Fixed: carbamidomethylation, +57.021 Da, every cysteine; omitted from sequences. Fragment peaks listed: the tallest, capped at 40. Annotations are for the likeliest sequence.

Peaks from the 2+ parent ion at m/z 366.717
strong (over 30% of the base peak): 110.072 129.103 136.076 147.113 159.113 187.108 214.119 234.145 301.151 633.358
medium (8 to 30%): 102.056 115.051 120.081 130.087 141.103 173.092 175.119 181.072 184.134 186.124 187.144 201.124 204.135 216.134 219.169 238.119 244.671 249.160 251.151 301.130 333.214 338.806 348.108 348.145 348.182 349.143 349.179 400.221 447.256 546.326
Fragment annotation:
129.10  y1-H2O
633.36  y6
159.11  a2
301.15  int SVN
147.11  y1
234.15  y2
187.11  b2
130.09  y1-NH3
447.26  y4
546.33  y5
333.21  y3
400.22  b4
216.13  y2-H2O
Candidate sequences:
  VSVNVSK (confidence 99%)
Calculated monoisotopic mass: 731.4178 Da
Intensity explained: 51%
Bonds covered: 6 of 6
Source protein: tRNA-splicing endonuclease subunit Sen2 (TSEN2, Q8NCE0)
Species: Homo sapiens
Measured neutral mass: 731.419 Da
Residues the ladder does not order: none

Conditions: Species sampled: Homo sapiens. The protease here was trypsin. Spectra from Q Exactive, fragmentation method HCD.